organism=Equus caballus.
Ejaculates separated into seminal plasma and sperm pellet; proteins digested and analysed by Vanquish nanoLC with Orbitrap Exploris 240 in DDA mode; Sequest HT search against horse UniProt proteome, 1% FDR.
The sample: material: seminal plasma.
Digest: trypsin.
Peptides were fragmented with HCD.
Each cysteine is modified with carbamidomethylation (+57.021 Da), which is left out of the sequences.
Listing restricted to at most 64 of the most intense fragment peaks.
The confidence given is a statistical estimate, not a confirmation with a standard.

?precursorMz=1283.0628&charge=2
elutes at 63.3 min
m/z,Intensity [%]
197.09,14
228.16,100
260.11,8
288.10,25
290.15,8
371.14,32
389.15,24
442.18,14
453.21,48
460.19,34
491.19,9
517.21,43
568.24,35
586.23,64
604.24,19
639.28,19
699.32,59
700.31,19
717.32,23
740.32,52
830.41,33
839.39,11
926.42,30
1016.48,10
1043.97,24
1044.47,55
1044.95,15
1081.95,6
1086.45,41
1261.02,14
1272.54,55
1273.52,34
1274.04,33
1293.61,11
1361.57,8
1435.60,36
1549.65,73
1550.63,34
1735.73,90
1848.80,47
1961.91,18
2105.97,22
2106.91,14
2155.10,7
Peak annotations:
290.15 → y2
453.21 → y3
568.24 → y4
639.28 → y5
740.32 → y6
839.39 → y7
926.42 → y8
1086.45 → y9
1272.54 → y10
1435.60 → y11
1549.65 → y12
1735.73 → y13
1848.80 → y14
1961.91 → y15
288.10 → b2
389.15 → b3
460.19 → b4
517.21 → b5
604.24 → b6
717.32 → b7
830.41 → b8
1293.61 → b11
1044.47 → y17-H2O++
1044.95 → y17-NH3++
371.14 → b3-H2O
442.18 → b4-H2O
586.23 → b6-H2O
699.32 → b7-H2O
260.11 → a2
Sequence: [Delta:H(2)C(2)]-CTTAGSLLWNYWCSVTADYDR
Certainty: good, 85%
Other contenders: something else, speculative, 15%
Intensity explained: 75% | Bonds covered: 18 of 20 | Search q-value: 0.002 | Order not shown by the fragments: C1-T2, D20-R21